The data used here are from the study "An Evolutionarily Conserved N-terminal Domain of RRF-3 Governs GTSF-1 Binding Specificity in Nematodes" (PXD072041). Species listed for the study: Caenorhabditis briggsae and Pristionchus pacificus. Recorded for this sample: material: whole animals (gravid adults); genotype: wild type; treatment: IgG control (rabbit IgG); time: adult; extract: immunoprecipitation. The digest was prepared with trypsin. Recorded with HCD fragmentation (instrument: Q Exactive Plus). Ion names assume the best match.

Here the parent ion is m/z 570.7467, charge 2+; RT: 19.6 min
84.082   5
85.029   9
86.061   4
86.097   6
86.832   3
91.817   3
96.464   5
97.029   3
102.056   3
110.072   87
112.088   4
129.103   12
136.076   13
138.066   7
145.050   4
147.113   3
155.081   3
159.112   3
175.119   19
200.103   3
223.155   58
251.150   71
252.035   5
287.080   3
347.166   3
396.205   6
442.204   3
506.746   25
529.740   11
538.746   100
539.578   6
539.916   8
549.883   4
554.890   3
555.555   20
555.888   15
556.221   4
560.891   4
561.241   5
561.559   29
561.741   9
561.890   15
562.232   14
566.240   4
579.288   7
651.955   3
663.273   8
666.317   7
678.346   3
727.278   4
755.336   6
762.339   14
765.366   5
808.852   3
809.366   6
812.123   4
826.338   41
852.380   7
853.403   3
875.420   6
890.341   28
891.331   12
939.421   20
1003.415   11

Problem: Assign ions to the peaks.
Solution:
y1 +R 175.119
y5 727.278
y6 +Y 890.341
y7 +L 1003.415
b2 +HL 251.150
b4 +YM[Oxidation] 561.241
y5-CH4SO 663.273
y6-CH4SO 826.338
y7-CH4SO 939.421
b3-H2O 396.205
a2 223.155
precursor-CH4SO²⁺ 538.746
precursor-H2O²⁺ 561.741
precursor-NH3²⁺ 562.232
L/I immonium 86.097
E immonium 102.056
H immonium 110.072
R-NH3 immonium 112.088
Y immonium 136.076

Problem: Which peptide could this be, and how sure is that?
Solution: HLYM[Oxidation]EM[Oxidation]ER
How sure: 0.99

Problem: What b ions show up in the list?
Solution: b2 and b4.